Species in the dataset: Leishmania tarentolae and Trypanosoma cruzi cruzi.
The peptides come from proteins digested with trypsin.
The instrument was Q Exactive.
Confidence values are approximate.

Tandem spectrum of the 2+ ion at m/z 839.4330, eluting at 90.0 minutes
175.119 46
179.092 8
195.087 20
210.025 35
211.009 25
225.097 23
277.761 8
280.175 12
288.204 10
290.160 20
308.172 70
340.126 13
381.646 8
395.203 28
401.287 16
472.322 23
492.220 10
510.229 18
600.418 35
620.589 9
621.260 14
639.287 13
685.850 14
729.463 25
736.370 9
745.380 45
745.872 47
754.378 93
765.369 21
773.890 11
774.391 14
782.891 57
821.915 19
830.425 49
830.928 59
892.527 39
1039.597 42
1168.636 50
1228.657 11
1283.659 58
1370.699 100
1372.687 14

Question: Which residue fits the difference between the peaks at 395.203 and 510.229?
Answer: The interval measures 115.026 and matches aspartate (D), residue mass 115.027.

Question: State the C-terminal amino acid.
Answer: Arginine (R).

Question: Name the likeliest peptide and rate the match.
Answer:
  LGHSDEFYEKALLR (confidence 99%)

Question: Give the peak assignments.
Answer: 175.12 is y(1) | 195.09 is int. GH | 225.10 is int. HS | 280.18 is a(3) | 288.20 is y(2) | 290.16 is b(3)-H2O | 308.17 is b(3) | 340.13 is int. HSD | 395.20 is b(4) | 401.29 is y(3) | 472.32 is y(4) | 492.22 is b(5)-H2O | 510.23 is b(5) | 600.42 is y(5) | 621.26 is b(6)-H2O | 639.29 is b(11) 2+ | 685.85 is y(11) 2+ | 729.46 is y(6) | 745.38 is y(12)-H2O 2+ | 745.87 is y(12)-NH3 2+ | 754.38 is y(12) 2+ | 773.89 is y(13)-H2O 2+ | 774.39 is y(13)-NH3 2+ | 782.89 is y(13) 2+ | 830.43 is prec-H2O 2+ | 830.93 is prec-NH3 2+ | 892.53 is y(7) | 1039.60 is y(8) | 1168.64 is y(9) | 1283.66 is y(10) | 1370.70 is y(11)

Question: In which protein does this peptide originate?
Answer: Putative 60S ribosomal protein (C3747_35g121, A0A2V2VE32, Trypanosoma cruzi), residues 57 to 70; it is shared, with other genes numbering 1.

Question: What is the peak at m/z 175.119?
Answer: The peak at m/z 175.119 comes from y(1), that is, the last residue (R), charge 1+.

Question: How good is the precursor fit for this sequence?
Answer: Since the calculated m/z is 839.4334, the error works out to -0.5 ppm.